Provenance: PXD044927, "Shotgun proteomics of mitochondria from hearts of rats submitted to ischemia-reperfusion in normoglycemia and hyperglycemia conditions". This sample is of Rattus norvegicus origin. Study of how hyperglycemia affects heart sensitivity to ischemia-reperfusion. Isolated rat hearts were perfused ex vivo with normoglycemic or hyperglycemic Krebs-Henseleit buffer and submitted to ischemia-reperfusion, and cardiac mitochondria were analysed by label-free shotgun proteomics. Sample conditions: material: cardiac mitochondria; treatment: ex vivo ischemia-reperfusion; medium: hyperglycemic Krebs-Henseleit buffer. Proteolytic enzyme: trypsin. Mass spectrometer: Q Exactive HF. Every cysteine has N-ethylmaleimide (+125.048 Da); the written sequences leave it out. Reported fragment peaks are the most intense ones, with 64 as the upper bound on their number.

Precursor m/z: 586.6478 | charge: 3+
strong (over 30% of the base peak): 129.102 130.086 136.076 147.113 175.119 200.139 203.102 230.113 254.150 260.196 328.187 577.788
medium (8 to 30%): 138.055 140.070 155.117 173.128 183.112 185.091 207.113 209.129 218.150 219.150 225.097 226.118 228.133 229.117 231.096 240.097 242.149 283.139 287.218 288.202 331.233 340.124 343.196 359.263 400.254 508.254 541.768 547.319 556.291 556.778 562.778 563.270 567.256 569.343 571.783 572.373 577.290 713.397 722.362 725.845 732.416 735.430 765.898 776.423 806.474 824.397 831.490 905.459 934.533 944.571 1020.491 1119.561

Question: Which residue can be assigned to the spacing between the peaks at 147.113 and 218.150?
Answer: Between the peaks lies a gap of 71.037, matching alanine (A), for which the residue mass is 71.037.

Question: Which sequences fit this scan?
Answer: NLSHDEKQAYIQLAK
Estimated confidence: strong, 90%

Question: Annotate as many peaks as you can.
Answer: 147.113 y1+, 218.150 y2+, 331.233 y3+, 572.373 y5+, 735.430 y6+, 806.474 y7+, 934.533 y8+, 765.898 y13++, 228.133 b2+, 567.256 b5+, 824.397 b7+, 129.102 y1-H2O+, 130.086 y1-NH3+, 200.139 a2+, 340.124 SHD internal, 136.076 imm(Y)

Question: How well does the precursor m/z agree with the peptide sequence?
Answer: The calculated m/z equals 586.6442; accordingly, the error equals +6.1 ppm.

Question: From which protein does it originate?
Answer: Transcription factor A, mitochondrial (Tfam, Q91ZW1), residues 190 to 204.